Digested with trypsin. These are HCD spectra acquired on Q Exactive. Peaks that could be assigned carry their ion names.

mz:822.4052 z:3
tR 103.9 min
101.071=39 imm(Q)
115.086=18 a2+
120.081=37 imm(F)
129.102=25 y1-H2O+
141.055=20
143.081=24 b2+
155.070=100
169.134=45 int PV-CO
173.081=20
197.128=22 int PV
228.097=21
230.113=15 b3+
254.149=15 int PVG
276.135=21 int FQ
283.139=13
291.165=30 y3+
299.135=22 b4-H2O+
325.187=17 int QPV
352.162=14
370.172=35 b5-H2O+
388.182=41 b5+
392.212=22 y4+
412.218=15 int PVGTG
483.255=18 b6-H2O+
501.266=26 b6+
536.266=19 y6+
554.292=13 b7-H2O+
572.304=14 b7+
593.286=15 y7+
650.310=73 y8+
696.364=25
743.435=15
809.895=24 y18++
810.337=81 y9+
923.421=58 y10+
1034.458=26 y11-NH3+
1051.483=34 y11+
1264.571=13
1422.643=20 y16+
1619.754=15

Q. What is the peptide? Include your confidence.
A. AASSAIAFQPVGTGGVQLC[+57.0215]GGGSTGSK
Match confidence: confident, 99%
Alternative assignments: none close

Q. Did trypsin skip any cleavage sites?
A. No, none.

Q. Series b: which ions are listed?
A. b2, b3, b5, b6 and b7.

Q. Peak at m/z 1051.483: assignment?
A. The ion observed at m/z 1051.483 is y11+. It represents the last 11 residues (QLCGGGSTGSK), charge 1+.

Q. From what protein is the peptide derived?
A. Corneodesmosin (CDSN, Q15517), residues 362 to 388.